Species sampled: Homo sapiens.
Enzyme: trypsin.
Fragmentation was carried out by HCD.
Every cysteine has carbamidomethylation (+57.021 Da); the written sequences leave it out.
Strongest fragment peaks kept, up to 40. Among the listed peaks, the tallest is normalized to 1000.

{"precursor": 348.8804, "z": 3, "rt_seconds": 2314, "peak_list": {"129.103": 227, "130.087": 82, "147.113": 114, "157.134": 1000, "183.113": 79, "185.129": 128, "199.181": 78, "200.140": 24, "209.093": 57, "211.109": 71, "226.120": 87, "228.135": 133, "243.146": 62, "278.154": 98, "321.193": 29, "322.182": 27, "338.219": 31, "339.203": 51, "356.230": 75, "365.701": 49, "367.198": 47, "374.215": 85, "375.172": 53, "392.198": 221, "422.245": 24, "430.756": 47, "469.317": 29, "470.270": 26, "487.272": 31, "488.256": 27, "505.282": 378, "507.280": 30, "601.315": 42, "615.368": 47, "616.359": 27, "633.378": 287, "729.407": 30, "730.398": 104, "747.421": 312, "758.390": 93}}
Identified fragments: 147.113 [y1 +K], 278.154 [y2 +M], 392.198 [y3 +N], 505.282 [y4 +I], 633.378 [y5 +K], 747.421 [y6 +N], 374.215 [y6++], 430.756 [y7++ +I], 185.129 [b2 +AI], 129.103 [y1-H2O], 130.087 [y1-NH3], 375.172 [y3-NH3], 487.272 [y4-H2O], 488.256 [y4-NH3], 730.398 [y6-NH3], 365.701 [y6-NH3++], 422.245 [y7-NH3++], 157.134 [a2], 200.140 [int(IN-CO)], 228.135 [int(IN)], 243.146 [int(NK)], 356.230 [int(INK)], 469.317 [int(IINK)]
Likeliest peptide: AIINKINMK
Confidence: 0.99
Theoretical neutral mass: 1043.6161 Da
Error: +3.1 ppm
Taxon: Homo sapiens
Neutral mass: 1043.619 Da